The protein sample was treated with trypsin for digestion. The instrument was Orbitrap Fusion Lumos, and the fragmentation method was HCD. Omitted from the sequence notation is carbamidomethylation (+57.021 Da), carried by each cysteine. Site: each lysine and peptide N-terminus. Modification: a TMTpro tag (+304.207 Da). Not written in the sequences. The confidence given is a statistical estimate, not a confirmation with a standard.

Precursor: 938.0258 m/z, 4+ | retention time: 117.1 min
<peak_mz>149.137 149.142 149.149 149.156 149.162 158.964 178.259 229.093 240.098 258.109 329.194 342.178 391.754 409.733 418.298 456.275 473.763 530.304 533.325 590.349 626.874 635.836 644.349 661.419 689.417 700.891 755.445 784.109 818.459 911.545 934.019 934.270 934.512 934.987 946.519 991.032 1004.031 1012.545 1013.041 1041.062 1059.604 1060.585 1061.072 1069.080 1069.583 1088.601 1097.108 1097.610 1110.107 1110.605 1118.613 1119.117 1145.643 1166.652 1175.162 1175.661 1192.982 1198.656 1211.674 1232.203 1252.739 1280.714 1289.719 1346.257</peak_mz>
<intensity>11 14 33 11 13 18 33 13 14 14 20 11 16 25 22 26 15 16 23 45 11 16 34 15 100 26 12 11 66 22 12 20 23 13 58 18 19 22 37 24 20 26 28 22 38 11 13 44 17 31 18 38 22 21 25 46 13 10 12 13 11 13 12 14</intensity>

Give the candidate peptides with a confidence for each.
IDGVEQLNNILVIGMTNRPDLIDEALLRPGR, very high

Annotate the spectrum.
  689.417 b4
  818.459 b5
  946.519 b6
  1175.661 y21^2+i
  590.349 b3
  1119.117 y20^2+i
  1069.583 y19^2+i
  1013.041 y18^2+i
  1110.605 y20-NH3^2+i
  456.275 y8^2
  1175.162 y21^2
  533.325 b2
  911.545 y8
  1012.545 y18^2
  418.298 b1
  1069.080 y19^2
  1166.652 y21-NH3^2
  1059.604 b7
  329.194 y3
  1004.031 y18-NH3^2
  1118.613 y20^2
  1110.107 y20-NH3^2
  391.754 y7^2
  661.419 a4
  258.109 int. EQ
  240.098 int. EQ-H2O
  229.093 int. NN
  1252.739 y11
  626.874 y11^2
  342.178 int. LNN

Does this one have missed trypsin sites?
Zero.